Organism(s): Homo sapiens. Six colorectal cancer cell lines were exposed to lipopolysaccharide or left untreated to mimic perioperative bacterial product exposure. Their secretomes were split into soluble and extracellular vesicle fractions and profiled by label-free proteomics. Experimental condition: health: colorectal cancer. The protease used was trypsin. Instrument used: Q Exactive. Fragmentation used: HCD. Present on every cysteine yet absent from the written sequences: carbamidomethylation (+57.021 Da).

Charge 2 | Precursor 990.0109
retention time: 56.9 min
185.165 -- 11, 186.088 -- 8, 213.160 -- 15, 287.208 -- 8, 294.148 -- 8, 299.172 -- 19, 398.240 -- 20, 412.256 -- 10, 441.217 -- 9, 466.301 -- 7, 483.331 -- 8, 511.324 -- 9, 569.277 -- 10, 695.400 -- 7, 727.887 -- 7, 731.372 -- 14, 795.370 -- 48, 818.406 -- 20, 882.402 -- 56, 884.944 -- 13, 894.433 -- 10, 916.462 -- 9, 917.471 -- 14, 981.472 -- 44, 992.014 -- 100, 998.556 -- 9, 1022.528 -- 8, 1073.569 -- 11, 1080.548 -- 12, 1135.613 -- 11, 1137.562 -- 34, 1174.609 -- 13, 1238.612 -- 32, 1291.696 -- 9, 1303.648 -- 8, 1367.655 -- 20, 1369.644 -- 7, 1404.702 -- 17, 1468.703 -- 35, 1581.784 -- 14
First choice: VLGQLTETGVVSPEQFM(ox)K [0.99]
PTMs: oxidation on M17
Monoisotopic mass: 1978.0081 Da
Precursor error: -0.4 ppm
Matched intensity: 73%
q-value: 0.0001
Measured neutral mass: 1978.007 Da
Fragment assignments: 185.165: a2, 186.088: int(GQ), 213.160: b2, 294.148: y2, 299.172: int(LGQ), 398.240: b4, 412.256: int(LGQL), 441.217: y3, 483.331: a5, 511.324: b5, 569.277: y4, 731.372: y6-CH4SO, 795.370: y6, 818.406: y7-CH4SO, 882.402: y7, 917.471: y8-CH4SO, 981.472: y8, 998.556: b10, 1073.569: y10-CH4SO, 1080.548: y9, 1137.562: y10, 1174.609: y11-CH4SO, 1238.612: y11, 1303.648: y12-CH4SO, 1367.655: y12, 1404.702: y13-CH4SO, 1468.703: y13, 1581.784: y14